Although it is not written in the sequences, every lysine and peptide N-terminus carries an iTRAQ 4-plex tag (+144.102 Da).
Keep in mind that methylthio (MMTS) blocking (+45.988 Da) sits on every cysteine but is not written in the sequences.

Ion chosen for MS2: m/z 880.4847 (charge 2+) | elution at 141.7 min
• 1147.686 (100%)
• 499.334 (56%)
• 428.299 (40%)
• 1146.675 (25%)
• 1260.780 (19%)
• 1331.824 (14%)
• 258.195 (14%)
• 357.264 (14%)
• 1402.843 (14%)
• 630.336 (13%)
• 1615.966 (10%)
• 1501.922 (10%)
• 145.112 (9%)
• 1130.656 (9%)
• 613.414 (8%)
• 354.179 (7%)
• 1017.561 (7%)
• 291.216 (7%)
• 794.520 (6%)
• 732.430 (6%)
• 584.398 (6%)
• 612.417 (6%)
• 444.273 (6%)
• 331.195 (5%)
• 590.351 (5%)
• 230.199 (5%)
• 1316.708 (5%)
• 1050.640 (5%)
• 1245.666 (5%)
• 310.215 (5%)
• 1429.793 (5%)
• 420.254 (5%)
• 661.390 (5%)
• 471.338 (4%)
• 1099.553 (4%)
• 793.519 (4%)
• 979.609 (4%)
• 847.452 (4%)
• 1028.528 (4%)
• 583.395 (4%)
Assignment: WLADLGLDAAGIEK
Certainty: very strong
Mods: only the fixed ones; Precursor mass error: -12.0 ppm; Matched intensity: 18%; Protein: 1-deoxy-D-xylulose-5-phosphate synthase (dxs, A0A2W1KL12); Protein positions: 595-608; Species: Acidithiobacillus ferrooxidans
Ions assigned: b4 (630.336), y10 (1130.656), y9 (1017.561), y1 (291.216), y6 (732.430), b2 (444.273), b1 (331.195), y4 (590.351), y12 (1316.708), y11 (1245.666), y13 (1429.793), y2 (420.254), y5 (661.390), y7 (847.452), b8 (1028.528)
Apparently also in the isolation window: LVAALPAGQPIPVLVR/2 at m/z 879.55, with b3 (428.299), b4 (499.334), b5 (612.417), y7 (793.519)

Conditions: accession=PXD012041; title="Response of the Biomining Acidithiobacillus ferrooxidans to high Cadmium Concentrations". The sample derives from Acidithiobacillus ferrooxidans ATCC 53993. The sample: strain: ATCC 53993; material: cells; itraq mix: control (114), adapted to 100 mM CdSO4 (115), 60 min shock in 75 mM CdSO4 (116). Digestion protease: trypsin. MS used: TripleTOF 5600.